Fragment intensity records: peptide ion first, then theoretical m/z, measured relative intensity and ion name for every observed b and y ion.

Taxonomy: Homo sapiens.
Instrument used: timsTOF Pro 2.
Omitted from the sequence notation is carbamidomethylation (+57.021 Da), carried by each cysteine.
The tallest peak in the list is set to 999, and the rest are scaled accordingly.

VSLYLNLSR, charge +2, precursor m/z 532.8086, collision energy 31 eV
262.151 : 205 <y2>, 375.235 : 236 <y3>, 489.278 : 341 <y4>, 602.362 : 999 <y5>, 765.425 : 614 <y6>,
878.509 : 329 <y7>, 890.498 : 385 <b8>, 965.541 : 484 <y8>

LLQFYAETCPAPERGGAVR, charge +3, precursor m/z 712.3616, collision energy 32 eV
355.234 : 219 <b3>, 421.236 : 999 <y8^2+>, 459.267 : 55 <y5>, 502.302 : 124 <b4>, 505.281 : 278 <y10^2+>,
585.296 : 343 <y11^2+>, 635.820 : 437 <y12^2+>, 665.366 : 55 <b5>, 700.341 : 169 <y13^2+>, 735.860 : 751 <y14^2+>,
736.403 : 119 <b6>, 817.391 : 293 <y15^2+>, 890.925 : 363 <y16^2+>, 954.955 : 487 <y17^2+>, 966.493 : 50 <b8>

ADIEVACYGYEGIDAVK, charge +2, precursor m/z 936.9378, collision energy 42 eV
300.155 : 962 <b3>, 317.218 : 435 <y3>, 429.198 : 962 <b4>, 432.245 : 231 <y4>, 528.266 : 999 <b5>,
599.304 : 879 <b6>, 602.351 : 324 <y6>, 731.393 : 675 <y7>, 759.334 : 92 <b7>, 894.457 : 240 <y8>,
922.398 : 509 <b8>, 951.478 : 574 <y9>, 979.419 : 407 <b9>, 1114.542 : 592 <y10>, 1274.572 : 342 <y11>,
1345.609 : 509 <y12>, 1441.630 : 278 <b13>, 1444.678 : 296 <y13>, 1556.657 : 462 <b14>, 1573.720 : 92 <y14>,
1627.694 : 120 <b15>

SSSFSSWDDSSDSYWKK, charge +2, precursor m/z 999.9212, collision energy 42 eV
461.287 : 476 <y3>, 624.350 : 154 <y4>, 826.409 : 461 <y6>, 999.369 : 369 <b9>, 1000.473 : 999 <y8>,
1230.527 : 753 <y10>

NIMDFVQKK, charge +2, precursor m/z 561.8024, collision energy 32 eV
359.175 : 177 <b3>, 403.266 : 516 <y3>, 621.270 : 322 <b5>, 649.403 : 999 <y5>, 764.430 : 354 <y6>,
895.471 : 161 <y7>

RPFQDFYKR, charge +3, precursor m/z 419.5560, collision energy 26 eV
254.161 : 356 <b2>, 303.214 : 564 <y2>, 307.176 : 791 <y4^2+>, 401.230 : 761 <b3>, 466.277 : 692 <y3>,
529.288 : 366 <b4>, 613.346 : 475 <y4>, 644.315 : 999 <b5>, 728.373 : 218 <y5>, 856.431 : 99 <y6>,
1003.500 : 445 <y7>

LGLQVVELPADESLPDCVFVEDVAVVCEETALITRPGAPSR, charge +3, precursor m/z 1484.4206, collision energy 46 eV
511.324 : 371 <b5>, 584.315 : 471 <y6>, 610.392 : 685 <b6>, 739.435 : 200 <b7>, 740.416 : 999 <y7>,
829.420 : 342 <y15^2+>, 852.519 : 328 <b8>, 1494.234 : 371 <y27^2+>, 1658.813 : 400 <y30^2+>

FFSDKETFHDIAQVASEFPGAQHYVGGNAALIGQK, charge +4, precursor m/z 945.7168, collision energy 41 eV
332.193 : 79 <y3>, 497.203 : 214 <b4>, 558.361 : 293 <y5>, 570.261 : 111 <b9^2+>, 627.775 : 373 <b10^2+>,
629.398 : 634 <y6>, 664.359 : 222 <y13^2+>, 684.317 : 190 <b11^2+>, 719.836 : 999 <b12^2+>, 783.865 : 650 <b13^2+>,
833.399 : 428 <b14^2+>, 840.944 : 357 <y17^2+>, 855.388 : 523 <b7>, 868.918 : 262 <b15^2+>, 871.500 : 79 <y9>,
914.479 : 95 <y18^2+>, 928.521 : 87 <y10>, 976.955 : 436 <b17^2+>, 979.000 : 357 <y19^2+>, 1022.516 : 491 <y20^2+>,
1027.589 : 174 <y11>, 1050.489 : 190 <b18^2+>, 1058.035 : 745 <y21^2+>, 1107.569 : 500 <y22^2+>, 1127.526 : 309 <b20^2+>,
1163.045 : 706 <b21^2+>, 1171.598 : 761 <y23^2+>, 1190.653 : 79 <y12>, 1207.117 : 206 <y24^2+>, 1327.712 : 206 <y13>,
1367.627 : 206 <b11>, 1668.292 : 87 <b31^2+>

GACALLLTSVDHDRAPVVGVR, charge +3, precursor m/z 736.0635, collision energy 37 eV
289.096 : 856 <b3>, 360.134 : 112 <b4>, 427.272 : 714 <y8^2+>, 473.218 : 235 <b5>, 553.315 : 703 <y10^2+>,
586.302 : 530 <b6>, 610.828 : 224 <y11^2+>, 660.363 : 520 <y12^2+>, 703.879 : 642 <y13^2+>, 754.402 : 999 <y14^2+>,
810.944 : 642 <y15^2+>, 853.537 : 652 <y8>, 867.487 : 571 <y16^2+>, 924.029 : 438 <y17^2+>, 959.547 : 795 <y18^2+>,
1039.562 : 235 <y19^2+>

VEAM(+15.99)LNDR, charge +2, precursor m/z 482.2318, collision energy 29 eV
229.118 : 441 <b2>, 290.146 : 411 <y2>, 404.189 : 646 <y3>, 517.273 : 999 <y4>, 560.275 : 176 <b5>,
664.308 : 852 <y5>, 735.345 : 441 <y6>, 864.388 : 735 <y7>